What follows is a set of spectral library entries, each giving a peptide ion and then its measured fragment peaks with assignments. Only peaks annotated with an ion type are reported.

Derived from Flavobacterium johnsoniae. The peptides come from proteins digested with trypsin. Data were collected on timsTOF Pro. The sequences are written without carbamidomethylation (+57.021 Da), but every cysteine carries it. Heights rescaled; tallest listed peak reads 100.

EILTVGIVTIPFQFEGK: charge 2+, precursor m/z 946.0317
243.134 9 b2
338.212 12 b3-H2O
405.174 9 QFE internal
439.258 22 b4-H2O
457.260 18 b4
538.324 38 b5-H2O
595.344 48 b6-H2O
613.363 30 b6
726.443 100 b7
768.413 13 y14++
825.507 37 b8
835.398 10 y7-NH3
852.425 90 y7
926.554 10 b9
937.024 18 precursor-H2O++
1039.645 12 b10
1066.555 57 y9
1165.609 55 y10
1335.748 45 y12
How sure: confident, 99%

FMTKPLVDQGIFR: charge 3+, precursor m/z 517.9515
251.118 29 a2
322.187 21 y2
435.272 10 y3
492.293 47 y4
586.838 11 y10++
603.319 39 y5-NH3
620.356 79 y5
718.403 17 b6
735.380 100 y6
799.459 8 b7-H2O
834.450 39 y7
932.493 17 b8
1027.551 47 y9-NH3
1044.584 83 y9
How sure: confident, 99%

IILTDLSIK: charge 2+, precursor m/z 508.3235
330.166 6 LTD internal
347.229 6 y3
423.300 2 b4-H2O
460.313 3 y4
557.334 2 y5-H2O
575.341 5 y5
676.386 30 y6
789.473 100 y7
902.562 36 y8
How sure: confident, 99%